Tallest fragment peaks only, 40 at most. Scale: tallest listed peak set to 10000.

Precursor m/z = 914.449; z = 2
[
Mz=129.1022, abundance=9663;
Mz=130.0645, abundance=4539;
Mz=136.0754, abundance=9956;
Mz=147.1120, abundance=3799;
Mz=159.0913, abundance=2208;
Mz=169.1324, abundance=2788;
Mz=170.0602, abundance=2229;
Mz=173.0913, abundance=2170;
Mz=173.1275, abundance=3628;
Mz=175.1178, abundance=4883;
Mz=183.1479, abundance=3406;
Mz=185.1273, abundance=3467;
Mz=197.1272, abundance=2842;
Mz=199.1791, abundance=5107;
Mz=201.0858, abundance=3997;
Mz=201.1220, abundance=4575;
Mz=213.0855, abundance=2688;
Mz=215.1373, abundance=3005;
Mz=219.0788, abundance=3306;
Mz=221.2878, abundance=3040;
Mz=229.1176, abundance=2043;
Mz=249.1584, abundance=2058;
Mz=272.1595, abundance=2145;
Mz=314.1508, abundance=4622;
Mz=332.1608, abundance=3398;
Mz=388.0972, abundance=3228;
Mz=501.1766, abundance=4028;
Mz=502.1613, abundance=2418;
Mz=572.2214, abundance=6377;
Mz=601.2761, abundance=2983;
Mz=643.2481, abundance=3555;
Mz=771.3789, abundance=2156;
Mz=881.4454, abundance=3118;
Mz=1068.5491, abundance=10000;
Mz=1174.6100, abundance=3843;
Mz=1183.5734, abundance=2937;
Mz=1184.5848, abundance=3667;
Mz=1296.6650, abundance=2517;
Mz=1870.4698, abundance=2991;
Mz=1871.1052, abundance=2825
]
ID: MSIAELDPSIAVGFFCK [90%]
Mods: none | Elemental formula: C83H130N18O24S2 | Matched intensity: 34% | Bonds covered: 8 of 16 | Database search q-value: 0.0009 | Protein: Cysteine protease ATG4B (ATG4B, Q9Y4P1) | Taxon: Homo sapiens
Ion assignments: y1-18 (129.1022), y1 (147.1120), b2 (219.0788), int SIA (272.1595), b3-18 (314.1508), b3 (332.1608), y5 (601.2761), y7 (771.3789), y10 (1068.5491), y11 (1183.5734), y11+i (1184.5848), y12 (1296.6650)

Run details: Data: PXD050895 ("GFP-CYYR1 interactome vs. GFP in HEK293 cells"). Species of origin: Homo sapiens. Experimental condition: strain: HEK293; material: cell lysate; extract: GFP-Trap affinity pull-down. The digesting enzyme was trypsin. Spectra were recorded on Q Exactive HF-X using HCD fragmentation.